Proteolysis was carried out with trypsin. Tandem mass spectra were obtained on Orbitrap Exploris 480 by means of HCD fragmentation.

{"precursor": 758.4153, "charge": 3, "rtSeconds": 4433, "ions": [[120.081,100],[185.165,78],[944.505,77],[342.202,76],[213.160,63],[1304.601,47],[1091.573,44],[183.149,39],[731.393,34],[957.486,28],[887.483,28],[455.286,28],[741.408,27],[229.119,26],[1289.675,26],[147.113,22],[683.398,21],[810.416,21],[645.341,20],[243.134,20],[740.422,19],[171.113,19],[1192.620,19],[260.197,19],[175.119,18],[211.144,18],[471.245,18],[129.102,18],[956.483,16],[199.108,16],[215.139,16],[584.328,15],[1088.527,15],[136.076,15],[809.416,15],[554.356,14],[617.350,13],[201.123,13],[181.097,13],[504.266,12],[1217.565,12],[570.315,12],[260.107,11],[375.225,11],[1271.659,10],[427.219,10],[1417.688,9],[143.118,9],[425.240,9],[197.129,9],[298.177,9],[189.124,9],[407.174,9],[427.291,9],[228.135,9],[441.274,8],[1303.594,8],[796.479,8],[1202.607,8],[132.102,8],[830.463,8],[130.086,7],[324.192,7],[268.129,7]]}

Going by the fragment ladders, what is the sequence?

Charge 3+ and m/z 758.4153 put the neutral mass of the precursor at 2272.224 Da.

The y series goes from the C-terminus, and its starting value is water plus a proton (19.018):
y1 147.113: +128.095 = K
y2 260.197: +113.084 = L/I
y3 375.225: +115.028 = D
y4 504.266: +129.041 = E
y5 617.350: +113.084 = L/I
y6 731.393: +114.043 = N
y7 830.463: +99.070 = V
y8 887.483: +57.020 = G
y9 944.505: +57.022 = G
y10 1091.573: +147.068 = F
y11 1192.620: +101.047 = T
y12 1289.675: +97.055 = P
Last y ion to whole peptide (MH+): 983.56 = an unresolved gap

Series: b; read from: N-terminus; start: a proton (1.007):
b2 213.160: +212.153 = possibly L/I + V (order not shown)
b3 342.202: +129.042 = E
b4 455.286: +113.084 = L/I
b5 554.356: +99.070 = V
b6 683.398: +129.042 = E
b7 796.479: +113.081 = L/I

Across the two ladders, b 796.479 to the complement of y 1289.675: 188.08 = possibly S + T (order not shown)

Result: [gap 212.153]ELVEL[gap 188.08]PTFGGVNLEDLK, incomplete where a mass is shown. Leu and Ile weigh the same, so both are written L.

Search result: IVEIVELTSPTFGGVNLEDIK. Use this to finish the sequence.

Gap 212.153 -> IV (212.152)
Gap 188.08 -> TS (188.080)
Calculated mass 2272.220 Da; observed 2272.224 Da.

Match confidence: 99%
Annotated peaks:
mz,ion
147.113,y1 +K
260.197,y2 +I
375.225,y3 +D
504.266,y4 +E
617.350,y5 +L
731.393,y6 +N
830.463,y7 +V
887.483,y8 +G
944.505,y9 +G
1091.573,y10 +F
1192.620,y11 +T
1289.675,y12 +P
645.341,y12^2
213.160,b2 +IV
342.202,b3 +E
455.286,b4 +I
554.356,b5 +V
683.398,b6 +E
796.479,b7 +L
129.102,y1-H2O
130.086,y1-NH3
1271.659,y12-H2O
324.192,b3-H2O
185.165,a2
427.291,a4
171.113,int PT-CO
181.097,int PT-H2O
197.129,int LT-H2O
199.108,int PT
201.123,int VE-CO
215.139,int LT
228.135,int NL
229.119,int VE
243.134,int EI
441.274,int VEIV
471.245,int EIVE
120.081,immonium F